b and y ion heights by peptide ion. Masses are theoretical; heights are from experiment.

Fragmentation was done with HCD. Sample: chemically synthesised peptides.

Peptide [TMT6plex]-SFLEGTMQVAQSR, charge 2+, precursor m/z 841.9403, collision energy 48
```text
m/z=175.119, height=49, ion=y1;
m/z=262.151, height=14, ion=y2;
m/z=317.202, height=100, ion=b1;
m/z=390.210, height=12, ion=y3;
m/z=461.247, height=15, ion=y4;
m/z=464.271, height=70, ion=b2;
m/z=489.245, height=1, ion=y9(2+);
m/z=560.315, height=9, ion=y5;
m/z=577.355, height=40, ion=b3;
m/z=688.374, height=3, ion=y6;
m/z=706.397, height=36, ion=b4;
m/z=763.419, height=30, ion=b5;
m/z=819.414, height=2, ion=y7;
m/z=864.466, height=31, ion=b6;
m/z=920.462, height=2, ion=y8;
m/z=977.483, height=13, ion=y9;
m/z=995.507, height=6, ion=b7;
m/z=1106.526, height=4, ion=y10;
m/z=1123.566, height=5, ion=b8;
m/z=1219.610, height=2, ion=y11;
m/z=1366.678, height=2, ion=y12
```

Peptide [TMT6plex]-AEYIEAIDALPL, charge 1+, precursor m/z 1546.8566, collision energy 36
```text
m/z=229.155, height=6, ion=y2;
m/z=301.207, height=31, ion=b1;
m/z=342.239, height=1, ion=y3;
m/z=430.250, height=95, ion=b2;
m/z=593.313, height=100, ion=b3;
m/z=706.397, height=55, ion=b4;
m/z=835.440, height=86, ion=b5;
m/z=906.477, height=49, ion=b6;
m/z=1019.561, height=10, ion=b7;
m/z=1134.588, height=39, ion=b8;
m/z=1205.625, height=6, ion=b9
```

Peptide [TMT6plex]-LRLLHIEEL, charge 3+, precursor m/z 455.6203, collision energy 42
```text
m/z=132.102, height=21, ion=y1;
m/z=250.181, height=13, ion=b2(2+);
m/z=306.723, height=7, ion=b3(2+);
m/z=343.254, height=7, ion=b1;
m/z=363.265, height=19, ion=b4(2+);
m/z=431.795, height=100, ion=b5(2+);
m/z=488.337, height=9, ion=b6(2+);
m/z=499.355, height=6, ion=b2;
m/z=552.858, height=7, ion=b7(2+);
m/z=612.439, height=3, ion=b3;
m/z=725.523, height=13, ion=b4;
m/z=862.582, height=9, ion=b5
```

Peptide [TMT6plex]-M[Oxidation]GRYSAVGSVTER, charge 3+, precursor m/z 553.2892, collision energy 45
```text
m/z=175.119, height=100, ion=y1;
m/z=295.668, height=2, ion=b3(2+);
m/z=304.162, height=9, ion=y2;
m/z=377.206, height=3, ion=b1;
m/z=405.209, height=13, ion=y3;
m/z=434.227, height=2, ion=b2;
m/z=504.278, height=10, ion=y4;
m/z=534.279, height=3, ion=b8(2+);
m/z=577.795, height=4, ion=b9(2+);
m/z=591.310, height=13, ion=y5;
m/z=612.820, height=3, ion=y11(2+);
m/z=641.331, height=34, ion=y12(2+);
m/z=648.331, height=75, ion=y6;
m/z=747.400, height=31, ion=y7;
m/z=818.437, height=26, ion=y8;
m/z=905.469, height=32, ion=y9;
m/z=1068.532, height=18, ion=y10;
m/z=1154.583, height=1, ion=b9
```

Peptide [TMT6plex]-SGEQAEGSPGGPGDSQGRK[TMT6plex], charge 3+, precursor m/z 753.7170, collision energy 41
```text
m/z=266.692, height=1, ion=y2(2+);
m/z=295.203, height=4, ion=y3(2+);
m/z=317.202, height=23, ion=b1;
m/z=359.232, height=4, ion=y4(2+);
m/z=374.224, height=13, ion=b2;
m/z=376.276, height=34, ion=y1;
m/z=402.748, height=100, ion=y5(2+);
m/z=460.262, height=4, ion=y6(2+);
m/z=503.266, height=56, ion=b3;
m/z=532.377, height=1, ion=y2;
m/z=537.299, height=14, ion=y8(2+);
m/z=565.809, height=12, ion=y9(2+);
m/z=589.398, height=5, ion=y3;
m/z=594.320, height=7, ion=y10(2+);
m/z=631.325, height=67, ion=b4;
m/z=642.847, height=50, ion=y11(2+);
m/z=686.363, height=8, ion=y12(2+);
m/z=702.362, height=46, ion=b5;
m/z=714.873, height=18, ion=y13(2+);
m/z=717.457, height=2, ion=y4;
m/z=779.395, height=5, ion=y14(2+);
m/z=804.489, height=35, ion=y5;
m/z=814.913, height=6, ion=y15(2+);
m/z=831.405, height=40, ion=b6;
m/z=878.942, height=4, ion=y16(2+);
m/z=888.426, height=36, ion=b7;
m/z=919.516, height=4, ion=y6;
m/z=942.438, height=4, ion=b18(2+);
m/z=971.974, height=3, ion=y18(2+);
m/z=975.458, height=40, ion=b8;
m/z=1072.511, height=4, ion=b9;
m/z=1073.590, height=12, ion=y8;
m/z=1129.532, height=12, ion=b10;
m/z=1186.554, height=9, ion=b11;
m/z=1187.633, height=14, ion=y10;
m/z=1284.686, height=28, ion=y11;
m/z=1371.718, height=3, ion=y12;
m/z=1428.739, height=9, ion=y13;
m/z=1455.655, height=6, ion=b14;
m/z=1557.782, height=3, ion=y14;
m/z=1628.819, height=4, ion=y15
```

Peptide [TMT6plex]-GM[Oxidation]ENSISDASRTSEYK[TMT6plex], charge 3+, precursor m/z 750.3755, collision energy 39
```text
m/z=287.192, height=9, ion=b1;
m/z=376.276, height=18, ion=y1;
m/z=539.339, height=23, ion=y2;
m/z=585.819, height=100, ion=y8(2+);
m/z=668.382, height=5, ion=y3;
m/z=686.849, height=5, ion=y10(2+);
m/z=743.391, height=5, ion=y11(2+);
m/z=755.414, height=18, ion=y4;
m/z=764.345, height=5, ion=b5;
m/z=843.928, height=9, ion=y13(2+);
m/z=856.461, height=14, ion=y5;
m/z=908.450, height=9, ion=y14(2+);
m/z=1079.488, height=5, ion=b8
```

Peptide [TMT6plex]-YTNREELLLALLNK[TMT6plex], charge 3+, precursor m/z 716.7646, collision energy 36
```text
m/z=376.276, height=7, ion=y1;
m/z=382.716, height=1, ion=b4(2+);
m/z=393.234, height=1, ion=b1;
m/z=447.238, height=1, ion=b5(2+);
m/z=490.319, height=14, ion=y2;
m/z=511.759, height=7, ion=b6(2+);
m/z=568.301, height=4, ion=b7(2+);
m/z=603.403, height=13, ion=y3;
m/z=624.843, height=11, ion=b8(2+);
m/z=681.385, height=15, ion=b9(2+);
m/z=716.904, height=100, ion=b10(2+);
m/z=773.446, height=10, ion=b11(2+);
m/z=787.524, height=9, ion=y5;
m/z=829.988, height=3, ion=b12(2+);
m/z=878.530, height=1, ion=y13(2+);
m/z=887.009, height=2, ion=b13(2+);
m/z=900.608, height=4, ion=y6;
m/z=1013.692, height=1, ion=y7;
m/z=1126.776, height=1, ion=y8;
m/z=1135.594, height=1, ion=b7;
m/z=1248.679, height=2, ion=b8;
m/z=1361.763, height=2, ion=b9;
m/z=1432.800, height=3, ion=b10;
m/z=1545.884, height=1, ion=b11
```

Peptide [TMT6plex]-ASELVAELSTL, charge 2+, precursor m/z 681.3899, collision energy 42
```text
m/z=132.102, height=5, ion=y1;
m/z=233.150, height=11, ion=y2;
m/z=301.207, height=6, ion=b1;
m/z=388.239, height=4, ion=b2;
m/z=517.282, height=44, ion=b3;
m/z=630.366, height=100, ion=b4;
m/z=729.434, height=66, ion=b5;
m/z=800.472, height=47, ion=b6;
m/z=929.514, height=36, ion=b7;
m/z=1042.598, height=2, ion=b8
```

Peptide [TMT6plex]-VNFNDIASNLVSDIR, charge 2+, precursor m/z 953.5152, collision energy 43
```text
m/z=175.119, height=42, ion=y1;
m/z=288.203, height=100, ion=y2;
m/z=329.239, height=22, ion=b1;
m/z=403.230, height=2, ion=y3;
m/z=443.282, height=21, ion=b2;
m/z=490.262, height=2, ion=y4;
m/z=589.330, height=2, ion=y5;
m/z=590.350, height=7, ion=b3;
m/z=702.414, height=2, ion=y6;
m/z=704.393, height=6, ion=b4;
m/z=816.457, height=2, ion=y7;
m/z=819.420, height=48, ion=b5;
m/z=903.489, height=2, ion=y8;
m/z=932.504, height=7, ion=b6;
m/z=974.527, height=3, ion=y9;
m/z=1003.541, height=5, ion=b7;
m/z=1087.611, height=8, ion=y10;
m/z=1090.573, height=2, ion=b8;
m/z=1202.638, height=1, ion=y11;
m/z=1204.616, height=3, ion=b9;
m/z=1316.680, height=1, ion=y12
```

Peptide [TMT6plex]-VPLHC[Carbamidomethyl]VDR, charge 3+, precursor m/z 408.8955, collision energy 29
```text
m/z=175.119, height=26, ion=y1;
m/z=275.126, height=1, ion=y4(2+);
m/z=290.146, height=5, ion=y2;
m/z=329.239, height=59, ion=b1;
m/z=338.721, height=16, ion=b4(2+);
m/z=343.656, height=40, ion=y5(2+);
m/z=389.214, height=23, ion=y3;
m/z=418.736, height=9, ion=b5(2+);
m/z=426.291, height=11, ion=b2;
m/z=448.724, height=10, ion=y7(2+);
m/z=468.270, height=1, ion=b6(2+);
m/z=525.784, height=7, ion=b7(2+);
m/z=539.375, height=98, ion=b3;
m/z=549.245, height=100, ion=y4;
m/z=676.434, height=6, ion=b4;
m/z=686.304, height=25, ion=y5;
m/z=799.388, height=3, ion=y6;
m/z=896.441, height=2, ion=y7
```

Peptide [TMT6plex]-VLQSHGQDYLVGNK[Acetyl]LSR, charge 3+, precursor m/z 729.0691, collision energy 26
```text
m/z=175.119, height=5, ion=y1;
m/z=262.151, height=8, ion=y2;
m/z=329.239, height=3, ion=b1;
m/z=375.235, height=7, ion=y3;
m/z=397.740, height=25, ion=b5(2+);
m/z=408.240, height=2, ion=y7(2+);
m/z=426.250, height=21, ion=b6(2+);
m/z=442.323, height=2, ion=b2;
m/z=464.782, height=1, ion=y8(2+);
m/z=490.280, height=40, ion=b7(2+);
m/z=545.341, height=3, ion=y4;
m/z=547.793, height=100, ion=b8(2+);
m/z=570.381, height=6, ion=b3;
m/z=629.325, height=86, ion=b9(2+);
m/z=657.413, height=15, ion=b4;
m/z=659.383, height=8, ion=y5;
m/z=685.867, height=90, ion=b10(2+);
m/z=696.367, height=3, ion=y12(2+);
m/z=716.405, height=70, ion=y6;
m/z=735.401, height=46, ion=b11(2+);
m/z=763.912, height=6, ion=b12(2+);
m/z=764.897, height=7, ion=y13(2+);
m/z=794.472, height=10, ion=b5;
m/z=808.413, height=2, ion=y14(2+);
m/z=815.473, height=44, ion=y7;
m/z=820.933, height=3, ion=b13(2+);
m/z=851.494, height=2, ion=b6;
m/z=905.986, height=4, ion=b14(2+);
m/z=928.557, height=19, ion=y8;
m/z=928.984, height=1, ion=y16(2+);
m/z=962.528, height=3, ion=b15(2+);
m/z=979.552, height=1, ion=b7;
m/z=1006.044, height=1, ion=b16(2+);
m/z=1091.621, height=16, ion=y9;
m/z=1206.648, height=11, ion=y10;
m/z=1334.706, height=4, ion=y11;
m/z=1391.728, height=9, ion=y12
```